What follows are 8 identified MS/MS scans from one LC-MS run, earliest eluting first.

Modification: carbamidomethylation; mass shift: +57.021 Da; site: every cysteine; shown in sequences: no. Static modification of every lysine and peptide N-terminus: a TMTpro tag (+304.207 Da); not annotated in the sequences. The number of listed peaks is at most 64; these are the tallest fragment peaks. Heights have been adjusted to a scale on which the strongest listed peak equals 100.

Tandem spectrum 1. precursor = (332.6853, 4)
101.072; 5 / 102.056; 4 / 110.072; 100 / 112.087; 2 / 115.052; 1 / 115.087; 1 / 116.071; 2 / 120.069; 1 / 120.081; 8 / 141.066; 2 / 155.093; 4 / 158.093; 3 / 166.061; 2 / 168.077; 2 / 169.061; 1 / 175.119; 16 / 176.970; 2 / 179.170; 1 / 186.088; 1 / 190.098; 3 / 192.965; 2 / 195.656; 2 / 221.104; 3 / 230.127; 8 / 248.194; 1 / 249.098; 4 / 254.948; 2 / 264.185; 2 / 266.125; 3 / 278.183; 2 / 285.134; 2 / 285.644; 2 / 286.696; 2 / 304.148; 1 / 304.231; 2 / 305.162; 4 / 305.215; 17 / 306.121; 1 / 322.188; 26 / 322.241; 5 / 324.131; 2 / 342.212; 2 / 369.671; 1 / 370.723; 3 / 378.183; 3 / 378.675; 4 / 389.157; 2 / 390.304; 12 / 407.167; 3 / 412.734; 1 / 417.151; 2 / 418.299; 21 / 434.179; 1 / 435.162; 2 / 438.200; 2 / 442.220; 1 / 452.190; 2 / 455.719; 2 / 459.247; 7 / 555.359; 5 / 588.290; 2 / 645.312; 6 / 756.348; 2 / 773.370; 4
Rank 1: IHQGEHFR
Match confidence: confident
Mods: only the fixed ones
Intensity explained: 82%
Residues whose order the peaks leave open: none
Peak identities: imm(Q) = 101.072, imm(E) = 102.056, imm(H) = 110.072, imm(R-NH3) = 112.087, imm(F) = 120.081, y1-NH3 = 158.093, y1 = 175.119, int QG = 186.088, y3++ = 230.127, int HQ = 266.125, b2++ = 278.183, int HF = 285.134, y4-H2O++ = 285.644, y7+++ = 304.148, y2-NH3 = 305.162, intact tag = 305.215, int GEH-H2O = 306.121, y2 = 322.188, int GEH = 324.131, b3++ = 342.212, b4++ = 370.723, y6-H2O++ = 378.183, y6-NH3++ = 378.675, a1 = 390.304, b1 = 418.299, y3-NH3 = 442.220, int HQGE = 452.190, y7++ = 455.719, y3 = 459.247, b2 = 555.359, y4 = 588.290, y5 = 645.312, y6-NH3 = 756.348, y6 = 773.370

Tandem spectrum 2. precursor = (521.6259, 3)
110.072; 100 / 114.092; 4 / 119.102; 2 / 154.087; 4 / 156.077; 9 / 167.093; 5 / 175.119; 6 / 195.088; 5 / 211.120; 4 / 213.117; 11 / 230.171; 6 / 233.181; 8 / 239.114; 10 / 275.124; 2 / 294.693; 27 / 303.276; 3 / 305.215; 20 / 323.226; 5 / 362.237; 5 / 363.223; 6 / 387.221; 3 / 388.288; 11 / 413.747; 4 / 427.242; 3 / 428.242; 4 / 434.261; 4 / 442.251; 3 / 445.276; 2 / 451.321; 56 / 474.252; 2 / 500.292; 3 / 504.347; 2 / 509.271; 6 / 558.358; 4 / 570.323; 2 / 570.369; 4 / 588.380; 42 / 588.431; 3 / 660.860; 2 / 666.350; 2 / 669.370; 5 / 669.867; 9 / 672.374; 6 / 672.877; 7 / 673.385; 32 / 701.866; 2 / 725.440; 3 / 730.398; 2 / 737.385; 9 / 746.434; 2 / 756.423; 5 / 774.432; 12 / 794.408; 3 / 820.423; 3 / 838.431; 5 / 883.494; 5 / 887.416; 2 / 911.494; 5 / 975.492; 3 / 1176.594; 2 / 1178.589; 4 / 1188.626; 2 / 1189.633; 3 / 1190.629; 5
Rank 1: GM(ox)LDTHHK
Match confidence: confident
Mods: oxidation on M2
Intensity explained: 68%
Residues whose order the peaks leave open: L3-D4
Peak identities: imm(H) = 110.072, int TH-CO = 211.120, int TH = 239.114, int HH = 275.124, y2++ = 294.693, intact tag = 305.215, b1 = 362.237, y3++ = 363.223, y4++ = 413.747, b2-CH4SO = 445.276, y1 = 451.321, precursor-CH4SO+++ = 500.292, b2 = 509.271, b3-CH4SO = 558.358, y2-H2O = 570.369, y2 = 588.380, b4-CH4SO = 673.385, y3 = 725.440, b4 = 737.385, b5-CH4SO = 774.432, b5-H2O = 820.423, b5 = 838.431, b6-CH4SO = 911.494, b6 = 975.492

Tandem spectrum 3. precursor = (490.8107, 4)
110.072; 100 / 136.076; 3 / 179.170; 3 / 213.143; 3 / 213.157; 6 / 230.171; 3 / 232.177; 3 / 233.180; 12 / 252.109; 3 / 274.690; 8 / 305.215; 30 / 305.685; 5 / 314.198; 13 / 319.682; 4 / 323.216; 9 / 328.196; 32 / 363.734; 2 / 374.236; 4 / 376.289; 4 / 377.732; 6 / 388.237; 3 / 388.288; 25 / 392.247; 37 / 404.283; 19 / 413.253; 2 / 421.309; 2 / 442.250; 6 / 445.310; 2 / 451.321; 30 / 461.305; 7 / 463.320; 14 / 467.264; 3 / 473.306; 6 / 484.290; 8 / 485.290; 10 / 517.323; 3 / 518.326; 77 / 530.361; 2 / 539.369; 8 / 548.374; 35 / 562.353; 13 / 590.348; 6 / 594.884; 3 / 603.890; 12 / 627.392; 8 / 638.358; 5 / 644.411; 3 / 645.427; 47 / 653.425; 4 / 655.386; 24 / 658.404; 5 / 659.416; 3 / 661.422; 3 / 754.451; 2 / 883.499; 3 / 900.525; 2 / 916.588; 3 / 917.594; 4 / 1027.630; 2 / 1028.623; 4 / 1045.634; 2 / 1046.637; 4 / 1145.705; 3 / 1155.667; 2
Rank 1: VNHVEKPPK
Match confidence: confident
Mods: only the fixed ones
Intensity explained: 70%
Residues whose order the peaks leave open: none
Peak identities: imm(H) = 110.072, int NH = 252.109, y2++ = 274.690, intact tag = 305.215, b3-NH3++ = 319.682, y3++ = 323.216, b3++ = 328.196, a1 = 376.289, b4++ = 377.732, b1 = 404.283, b5++ = 442.250, y1 = 451.321, b2 = 518.326, y2-H2O = 530.361, y4++ = 539.369, y2 = 548.374, int EK = 562.353, y5-H2O++ = 594.884, y5++ = 603.890, a3 = 627.392, b3-NH3 = 638.358, y3 = 645.427, y6++ = 653.425, b3 = 655.386, b6++ = 658.404, int VEK = 661.422, b4 = 754.451, b5 = 883.499

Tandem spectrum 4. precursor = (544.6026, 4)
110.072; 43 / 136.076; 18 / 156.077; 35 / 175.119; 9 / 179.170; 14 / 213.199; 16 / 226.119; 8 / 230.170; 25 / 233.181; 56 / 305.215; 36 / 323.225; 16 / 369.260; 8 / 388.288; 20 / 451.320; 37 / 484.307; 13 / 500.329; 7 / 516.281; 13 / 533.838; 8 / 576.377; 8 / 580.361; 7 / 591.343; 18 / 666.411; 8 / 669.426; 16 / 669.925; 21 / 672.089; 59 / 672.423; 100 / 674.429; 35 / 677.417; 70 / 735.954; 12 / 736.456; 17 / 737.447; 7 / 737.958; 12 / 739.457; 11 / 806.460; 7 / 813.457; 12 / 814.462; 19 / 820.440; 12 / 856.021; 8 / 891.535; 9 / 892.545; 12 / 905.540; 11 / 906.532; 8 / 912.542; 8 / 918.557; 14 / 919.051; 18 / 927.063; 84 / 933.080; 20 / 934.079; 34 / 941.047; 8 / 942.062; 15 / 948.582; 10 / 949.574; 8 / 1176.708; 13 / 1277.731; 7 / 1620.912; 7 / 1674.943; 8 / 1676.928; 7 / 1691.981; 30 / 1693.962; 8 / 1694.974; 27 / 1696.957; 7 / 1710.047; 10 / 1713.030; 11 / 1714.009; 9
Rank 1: KTEVKPEK
Match confidence: probable
Mods: only the fixed ones
Intensity explained: 18%
Residues whose order the peaks leave open: none
Peak identities: intact tag = 305.215, b1++ = 369.260, y1 = 451.320, b3++ = 484.307, b5+++ = 500.329, b4++ = 533.838, y2 = 580.361, y6++ = 669.426, y6++ isotope = 669.925, y3 = 677.417

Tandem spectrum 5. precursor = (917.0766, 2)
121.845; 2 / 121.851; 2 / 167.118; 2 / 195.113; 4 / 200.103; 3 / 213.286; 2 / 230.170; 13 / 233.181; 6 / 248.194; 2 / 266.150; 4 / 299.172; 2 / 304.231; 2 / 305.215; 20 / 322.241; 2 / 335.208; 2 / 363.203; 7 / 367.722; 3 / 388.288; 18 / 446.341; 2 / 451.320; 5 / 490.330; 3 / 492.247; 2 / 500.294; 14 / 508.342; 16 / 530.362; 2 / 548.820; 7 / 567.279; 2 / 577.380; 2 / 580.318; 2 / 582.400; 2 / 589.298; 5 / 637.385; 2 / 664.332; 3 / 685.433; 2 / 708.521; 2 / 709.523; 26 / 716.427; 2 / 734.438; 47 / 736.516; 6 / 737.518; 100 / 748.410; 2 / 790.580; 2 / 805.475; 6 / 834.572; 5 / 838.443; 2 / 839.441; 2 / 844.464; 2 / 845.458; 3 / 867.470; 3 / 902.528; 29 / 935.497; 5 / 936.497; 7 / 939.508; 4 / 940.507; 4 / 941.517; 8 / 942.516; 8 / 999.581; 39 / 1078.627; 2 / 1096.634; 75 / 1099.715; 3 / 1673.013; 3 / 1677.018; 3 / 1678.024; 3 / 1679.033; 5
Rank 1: KPPPAPEGK
Match confidence: confident
Mods: only the fixed ones
Intensity explained: 75%
Residues whose order the peaks leave open: none
Peak identities: int PP-CO = 167.118, int PP = 195.113, int PPA = 266.150, intact tag = 305.215, int PPPA = 363.203, y4++ = 367.722, y1 = 451.320, y2-H2O = 490.330, int PPAPE = 492.247, y7++ = 500.294, y2 = 508.342, y8++ = 548.820, int PPPAPE = 589.298, y3 = 637.385, a1 = 709.523, y4-H2O = 716.427, y4 = 734.438, b1 = 737.518, y5 = 805.475, b2 = 834.572, y6 = 902.528, y7 = 999.581, y8-H2O = 1078.627, y8 = 1096.634, b5 = 1099.715

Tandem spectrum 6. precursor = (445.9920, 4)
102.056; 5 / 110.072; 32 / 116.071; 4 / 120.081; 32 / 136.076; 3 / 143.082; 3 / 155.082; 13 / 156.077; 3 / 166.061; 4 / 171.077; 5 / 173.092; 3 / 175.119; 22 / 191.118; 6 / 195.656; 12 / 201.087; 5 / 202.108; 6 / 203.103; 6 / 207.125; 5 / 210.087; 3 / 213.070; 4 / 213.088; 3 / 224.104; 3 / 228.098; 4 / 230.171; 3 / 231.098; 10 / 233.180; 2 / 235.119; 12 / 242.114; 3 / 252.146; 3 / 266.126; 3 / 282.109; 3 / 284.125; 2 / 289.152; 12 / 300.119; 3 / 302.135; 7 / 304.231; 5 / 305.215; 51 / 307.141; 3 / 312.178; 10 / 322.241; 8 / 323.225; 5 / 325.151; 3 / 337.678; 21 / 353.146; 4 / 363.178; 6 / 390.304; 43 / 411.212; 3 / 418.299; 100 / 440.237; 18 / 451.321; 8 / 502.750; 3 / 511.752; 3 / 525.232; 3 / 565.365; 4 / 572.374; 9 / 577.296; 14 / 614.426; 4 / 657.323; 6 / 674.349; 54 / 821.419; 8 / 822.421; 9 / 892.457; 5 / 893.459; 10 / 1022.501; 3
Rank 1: IPGSTEAFPHQHR
Match confidence: confident
Mods: only the fixed ones
Intensity explained: 80%
Residues whose order the peaks leave open: P2-G3, S4-E6
Peak identities: imm(E) = 102.056, imm(H) = 110.072, imm(F) = 120.081, int PG = 155.082, int EA-CO = 173.092, y1 = 175.119, int EA = 201.087, int TE-CO = 203.103, int PH-CO = 207.125, int TE-H2O = 213.088, int PGS-H2O = 224.104, int TE = 231.098, int PH = 235.119, int PGS = 242.114, int HQ = 266.126, int TEA-H2O = 284.125, y4++ = 289.152, int TEA = 302.135, intact tag = 305.215, y2 = 312.178, y5++ = 337.678, int PHQ = 363.178, a1 = 390.304, y6++ = 411.212, b1 = 418.299, y3 = 440.237, b3 = 572.374, y4 = 577.296, y5-NH3 = 657.323, y5 = 674.349, y6 = 821.419, y6 isotope = 822.421, y7 = 892.457

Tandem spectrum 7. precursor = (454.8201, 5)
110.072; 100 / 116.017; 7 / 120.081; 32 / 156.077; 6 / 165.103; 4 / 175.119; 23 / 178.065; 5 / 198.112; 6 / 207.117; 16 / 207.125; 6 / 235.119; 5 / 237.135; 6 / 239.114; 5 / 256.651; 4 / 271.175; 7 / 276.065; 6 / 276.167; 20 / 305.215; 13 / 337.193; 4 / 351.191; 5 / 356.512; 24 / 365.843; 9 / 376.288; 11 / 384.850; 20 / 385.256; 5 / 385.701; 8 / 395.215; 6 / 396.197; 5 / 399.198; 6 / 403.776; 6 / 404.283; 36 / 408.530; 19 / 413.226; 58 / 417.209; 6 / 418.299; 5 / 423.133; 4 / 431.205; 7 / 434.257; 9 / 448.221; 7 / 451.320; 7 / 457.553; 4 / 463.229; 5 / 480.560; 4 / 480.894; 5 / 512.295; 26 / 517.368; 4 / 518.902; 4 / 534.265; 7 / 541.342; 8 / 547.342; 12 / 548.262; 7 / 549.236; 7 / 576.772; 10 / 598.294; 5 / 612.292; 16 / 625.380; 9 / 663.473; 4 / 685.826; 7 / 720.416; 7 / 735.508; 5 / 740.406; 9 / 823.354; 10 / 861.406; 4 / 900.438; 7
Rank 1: VHCCPHGAFCDLVHTR
Match confidence: confident
Mods: only the fixed ones
Intensity explained: 76%
Residues whose order the peaks leave open: P5-H6
Peak identities: imm(H) = 110.072, imm(F) = 120.081, y1 = 175.119, y3-H2O++ = 198.112, y3++ = 207.117, int PH-CO = 207.125, int PH = 235.119, int VH = 237.135, int HT = 239.114, y4++ = 256.651, b2++ = 271.175, int CD = 276.065, y2 = 276.167, intact tag = 305.215, b3++ = 351.191, b6+++ = 365.843, a1 = 376.288, b7+++ = 384.850, y3-H2O = 395.215, y3-NH3 = 396.197, b1 = 404.283, b8+++ = 408.530, y3 = 413.226, int FCD = 423.133, b4++ = 431.205, b9+++ = 457.553, y4 = 512.295, b2 = 541.342, b6++ = 548.262, b11+++ = 549.236, b7++ = 576.772, b8++ = 612.292, y5 = 625.380, b9++ = 685.826, y6 = 740.406, b11++ = 823.354, b4 = 861.406, y7 = 900.438

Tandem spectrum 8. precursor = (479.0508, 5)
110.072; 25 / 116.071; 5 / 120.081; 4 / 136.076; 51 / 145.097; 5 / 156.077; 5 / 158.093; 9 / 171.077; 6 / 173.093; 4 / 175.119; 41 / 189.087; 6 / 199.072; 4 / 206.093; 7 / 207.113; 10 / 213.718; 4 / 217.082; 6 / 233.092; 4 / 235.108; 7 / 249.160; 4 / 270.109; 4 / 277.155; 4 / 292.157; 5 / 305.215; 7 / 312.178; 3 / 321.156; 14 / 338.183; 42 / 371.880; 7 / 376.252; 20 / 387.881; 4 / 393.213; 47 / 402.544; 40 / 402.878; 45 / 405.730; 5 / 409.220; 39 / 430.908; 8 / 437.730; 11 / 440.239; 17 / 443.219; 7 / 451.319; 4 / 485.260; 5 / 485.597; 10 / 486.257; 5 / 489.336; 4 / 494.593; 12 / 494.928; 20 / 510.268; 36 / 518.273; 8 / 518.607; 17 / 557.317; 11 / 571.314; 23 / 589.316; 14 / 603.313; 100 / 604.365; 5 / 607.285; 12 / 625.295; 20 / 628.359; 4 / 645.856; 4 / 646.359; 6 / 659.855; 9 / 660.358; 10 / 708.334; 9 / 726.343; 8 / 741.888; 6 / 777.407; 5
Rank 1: RHEM(ox)PPHIYAITDTAYR
Match confidence: confident
Mods: oxidation on M4
Intensity explained: 72%
Residues whose order the peaks leave open: R1-M4, P6-H7
Peak identities: imm(H) = 110.072, imm(Y) = 136.076, int TA-CO = 145.097, y1-NH3 = 158.093, int TA = 173.093, y1 = 175.119, int TD-CO = 189.087, int TD-H2O = 199.072, int YA-CO = 207.113, int TD = 217.082, int YA = 235.108, int IY-CO = 249.160, int IY = 277.155, b4+++ = 292.157, intact tag = 305.215, y2-NH3 = 321.156, y2 = 338.183, b7+++ = 402.544, b7+++ isotope = 402.878, y3 = 409.220, b4++ = 437.730, b8+++ = 440.239, b5++ = 486.257, b9+++ = 494.593, b9+++ isotope = 494.928, y4 = 510.268, b10+++ = 518.273, b7++ = 603.313, y5-H2O = 607.285, y5 = 625.295, b8++ = 659.855, b8++ isotope = 660.358, y6-H2O = 708.334, y6 = 726.343

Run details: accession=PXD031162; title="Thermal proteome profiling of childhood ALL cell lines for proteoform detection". Sample organism: Homo sapiens. Thermal proteome profiling of 20 childhood B cell precursor acute lymphoblastic leukemia cell lines was used to detect functional proteoform groups from peptide melting curves and to link proteoform thermal stability to drug sensitivity. Each TMTpro 16-plex set combines eight heating temperatures (41–63 °C) of two cell lines and was deeply fractionated by HiRIEF before LC-MS/MS. Sample details: material: cells; health: childhood B cell precursor acute lymphoblastic leukemia; extract: soluble protein after heat treatment; fraction: 55. The protease used was trypsin. Data were collected with HCD fragmentation on Q Exactive HF.